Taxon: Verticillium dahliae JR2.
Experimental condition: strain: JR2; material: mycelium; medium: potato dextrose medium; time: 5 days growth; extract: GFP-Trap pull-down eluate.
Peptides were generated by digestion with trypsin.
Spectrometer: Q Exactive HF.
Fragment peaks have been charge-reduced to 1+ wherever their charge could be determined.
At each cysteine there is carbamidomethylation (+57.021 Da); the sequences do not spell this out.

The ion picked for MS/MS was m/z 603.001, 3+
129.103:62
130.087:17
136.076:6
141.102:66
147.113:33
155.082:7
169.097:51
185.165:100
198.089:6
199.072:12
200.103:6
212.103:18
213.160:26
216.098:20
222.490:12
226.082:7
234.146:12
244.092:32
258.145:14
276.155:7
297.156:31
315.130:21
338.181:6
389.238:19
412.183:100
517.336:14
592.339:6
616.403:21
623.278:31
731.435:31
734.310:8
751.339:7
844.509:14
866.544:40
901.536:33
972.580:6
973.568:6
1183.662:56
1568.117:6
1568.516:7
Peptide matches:
#1 IVPAQDPNAGLDVKLEK (99%)
Theoretical neutral mass: 1805.9887 Da
Intensity explained: 85%
Cleavages seen: 11 of 16
Fragment ions: {"y1-H2O": 129.103, "y1-NH3": 130.087, "internal PA-CO": 141.102, "y1": 147.113, "internal PA": 169.097, "a2": 185.165, "internal AQ": 200.103, "internal PN": 212.103, "b2": 213.160, "internal QD-CO": 216.098, "internal QD": 244.092, "y2-H2O": 258.145, "y2": 276.155, "internal PAQ": 297.156, "internal AQD": 315.130, "y3": 389.238, "internal PAQD": 412.183, "y4": 517.336, "y11^2": 592.339, "y5": 616.403, "internal PAQDPN": 623.278, "y6": 731.435, "y7": 844.509, "y8": 901.536, "y9": 972.580, "y11": 1183.662}